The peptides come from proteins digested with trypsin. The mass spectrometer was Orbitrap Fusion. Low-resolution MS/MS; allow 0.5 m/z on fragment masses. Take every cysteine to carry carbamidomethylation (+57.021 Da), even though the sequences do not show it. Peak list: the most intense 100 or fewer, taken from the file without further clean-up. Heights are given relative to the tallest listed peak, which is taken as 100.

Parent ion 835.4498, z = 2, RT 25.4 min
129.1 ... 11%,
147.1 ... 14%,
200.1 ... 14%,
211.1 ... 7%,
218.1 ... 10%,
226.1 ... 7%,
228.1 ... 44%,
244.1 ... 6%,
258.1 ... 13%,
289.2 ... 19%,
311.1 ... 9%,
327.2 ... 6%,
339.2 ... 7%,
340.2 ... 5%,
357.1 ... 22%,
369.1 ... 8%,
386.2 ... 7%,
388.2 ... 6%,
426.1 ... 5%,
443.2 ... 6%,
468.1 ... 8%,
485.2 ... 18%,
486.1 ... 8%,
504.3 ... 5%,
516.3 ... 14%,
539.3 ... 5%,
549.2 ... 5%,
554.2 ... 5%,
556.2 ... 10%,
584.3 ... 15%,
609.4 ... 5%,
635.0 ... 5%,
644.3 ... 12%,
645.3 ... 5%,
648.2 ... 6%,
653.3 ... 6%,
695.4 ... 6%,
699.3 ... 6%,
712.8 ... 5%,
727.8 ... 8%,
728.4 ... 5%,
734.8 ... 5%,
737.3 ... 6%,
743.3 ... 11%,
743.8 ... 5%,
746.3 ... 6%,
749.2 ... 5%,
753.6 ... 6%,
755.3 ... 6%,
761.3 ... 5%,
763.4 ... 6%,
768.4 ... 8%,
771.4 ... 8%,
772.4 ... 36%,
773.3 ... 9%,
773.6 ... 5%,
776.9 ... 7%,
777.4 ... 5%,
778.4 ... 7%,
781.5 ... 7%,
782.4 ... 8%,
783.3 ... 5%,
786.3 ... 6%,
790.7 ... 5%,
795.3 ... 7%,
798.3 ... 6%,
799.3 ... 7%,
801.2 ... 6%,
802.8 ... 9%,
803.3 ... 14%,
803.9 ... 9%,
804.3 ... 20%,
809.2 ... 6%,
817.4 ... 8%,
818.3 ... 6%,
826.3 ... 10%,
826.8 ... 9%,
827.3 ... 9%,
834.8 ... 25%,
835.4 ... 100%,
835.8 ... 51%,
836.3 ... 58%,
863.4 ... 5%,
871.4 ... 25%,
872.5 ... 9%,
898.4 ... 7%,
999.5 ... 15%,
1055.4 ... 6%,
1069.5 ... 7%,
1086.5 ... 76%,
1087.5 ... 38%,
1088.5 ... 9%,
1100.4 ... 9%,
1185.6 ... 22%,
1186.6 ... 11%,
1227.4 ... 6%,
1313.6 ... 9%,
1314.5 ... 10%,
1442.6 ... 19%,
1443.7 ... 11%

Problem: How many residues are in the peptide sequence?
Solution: A total of 15 residues.

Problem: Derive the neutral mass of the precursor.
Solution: 1668.885 Da, i.e. (m/z − 1.00728) × 2.

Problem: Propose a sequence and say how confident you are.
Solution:
1) VQEQVSQVQQQVAAK [99%]

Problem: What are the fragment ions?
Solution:
147.1  y1
218.1  y2
289.2  y3
388.2  y4
516.3  y5
644.3  y6
772.4  y7
871.4  y8
999.5  y9
1086.5  y10
1185.6  y11
1313.6  y12
1442.6  y13
228.1  b2
357.1  b3
485.2  b4
584.3  b5
799.3  b7
898.4  b8
129.1  y1-H2O
755.3  y7-NH3
1069.5  y10-NH3
712.8  y13-H2O++
211.1  b2-NH3
339.2  b3-H2O
468.1  b4-NH3
653.3  b6-H2O
782.4  b7-NH3
556.2  a5
771.4  a7
200.1  a2 or y2-H2O
826.3  precursor-H2O++
645.3  y6 iso1
773.3  y7 iso1
872.5  y8 iso1
1087.5  y10 iso1
1186.6  y11 iso1
1443.7  y13 iso1

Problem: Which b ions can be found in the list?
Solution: b2, b3, b4, b5, b7 and b8.

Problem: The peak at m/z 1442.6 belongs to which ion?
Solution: Ion: y13. m/z: 1442.6. Corresponds to the last 13 residues (EQVSQVQQQVAAK), charge 1+.